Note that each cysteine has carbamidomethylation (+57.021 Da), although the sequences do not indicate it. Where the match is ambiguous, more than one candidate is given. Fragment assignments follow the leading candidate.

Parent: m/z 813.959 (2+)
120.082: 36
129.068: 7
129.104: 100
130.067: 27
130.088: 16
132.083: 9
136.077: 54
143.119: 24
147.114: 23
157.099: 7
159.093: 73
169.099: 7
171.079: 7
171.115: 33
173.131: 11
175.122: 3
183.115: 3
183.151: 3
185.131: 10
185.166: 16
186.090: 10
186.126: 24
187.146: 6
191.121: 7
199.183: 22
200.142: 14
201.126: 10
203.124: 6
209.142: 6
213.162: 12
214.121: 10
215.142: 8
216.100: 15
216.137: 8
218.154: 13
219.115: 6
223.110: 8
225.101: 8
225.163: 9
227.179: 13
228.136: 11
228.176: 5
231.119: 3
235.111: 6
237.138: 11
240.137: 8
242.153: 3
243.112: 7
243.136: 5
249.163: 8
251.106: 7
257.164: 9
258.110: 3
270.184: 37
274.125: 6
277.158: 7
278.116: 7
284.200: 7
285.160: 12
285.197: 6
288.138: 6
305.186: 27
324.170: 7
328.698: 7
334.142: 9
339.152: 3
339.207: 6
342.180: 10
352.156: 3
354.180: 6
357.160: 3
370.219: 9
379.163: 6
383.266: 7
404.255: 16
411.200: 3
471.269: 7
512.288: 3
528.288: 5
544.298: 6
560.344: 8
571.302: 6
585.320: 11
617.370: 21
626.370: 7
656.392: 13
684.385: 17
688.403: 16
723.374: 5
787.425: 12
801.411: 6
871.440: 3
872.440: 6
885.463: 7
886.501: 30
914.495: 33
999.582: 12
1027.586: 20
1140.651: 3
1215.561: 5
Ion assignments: none made
Call: not identified
Observed mass: 1625.903 Da

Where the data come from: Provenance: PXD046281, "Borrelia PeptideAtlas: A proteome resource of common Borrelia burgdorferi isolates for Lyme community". The sample was taken from Borreliella burgdorferi. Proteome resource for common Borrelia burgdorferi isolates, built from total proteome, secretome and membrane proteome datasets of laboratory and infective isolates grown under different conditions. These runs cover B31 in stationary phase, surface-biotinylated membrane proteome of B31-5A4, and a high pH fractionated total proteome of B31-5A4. Experimental condition: strain: B31; time: stationary phase; method: Q Exactive.